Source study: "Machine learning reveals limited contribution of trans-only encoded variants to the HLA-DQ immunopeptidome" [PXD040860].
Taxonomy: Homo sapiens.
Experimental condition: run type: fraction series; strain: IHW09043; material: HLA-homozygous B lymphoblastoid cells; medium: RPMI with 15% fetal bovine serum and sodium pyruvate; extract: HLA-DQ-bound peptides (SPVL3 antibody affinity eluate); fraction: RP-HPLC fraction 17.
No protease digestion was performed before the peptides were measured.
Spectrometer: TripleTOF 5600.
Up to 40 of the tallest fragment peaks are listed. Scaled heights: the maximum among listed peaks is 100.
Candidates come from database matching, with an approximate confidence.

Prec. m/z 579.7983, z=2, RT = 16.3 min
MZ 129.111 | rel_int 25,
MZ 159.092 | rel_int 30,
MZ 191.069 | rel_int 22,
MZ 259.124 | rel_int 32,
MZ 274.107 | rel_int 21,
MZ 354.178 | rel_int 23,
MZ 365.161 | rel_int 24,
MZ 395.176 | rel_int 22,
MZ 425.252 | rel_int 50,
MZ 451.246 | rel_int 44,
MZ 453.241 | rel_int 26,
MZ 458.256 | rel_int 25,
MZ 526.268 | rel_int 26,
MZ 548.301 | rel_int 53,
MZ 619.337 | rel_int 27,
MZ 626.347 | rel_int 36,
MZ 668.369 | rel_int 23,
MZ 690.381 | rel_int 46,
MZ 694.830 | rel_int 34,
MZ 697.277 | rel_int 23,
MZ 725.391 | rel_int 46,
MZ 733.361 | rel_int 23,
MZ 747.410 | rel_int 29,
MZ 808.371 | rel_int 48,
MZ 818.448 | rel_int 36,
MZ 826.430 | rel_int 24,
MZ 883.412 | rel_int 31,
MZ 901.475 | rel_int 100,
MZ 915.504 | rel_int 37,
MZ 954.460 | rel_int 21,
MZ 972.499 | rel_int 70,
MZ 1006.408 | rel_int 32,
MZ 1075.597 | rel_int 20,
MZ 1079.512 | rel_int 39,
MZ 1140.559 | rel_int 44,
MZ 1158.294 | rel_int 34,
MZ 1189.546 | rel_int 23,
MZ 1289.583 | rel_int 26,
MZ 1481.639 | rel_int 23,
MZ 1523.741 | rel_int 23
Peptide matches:
* WGPGAAKSGVGTA, 0.50
* AWGPGAAKSGVGT, 0.40
Neutral mass: 1157.582 Da
What each peak is under the best match: 159.092 = imm(W) | 425.252 = internal-PGAAK | 458.256 = y11++ | 526.268 = b12-H2O++ | 619.337 = y7+ | 668.369 = b7+ | 690.381 = y8+ | 818.448 = y10+ | 915.504 = y11+ | 972.499 = y12+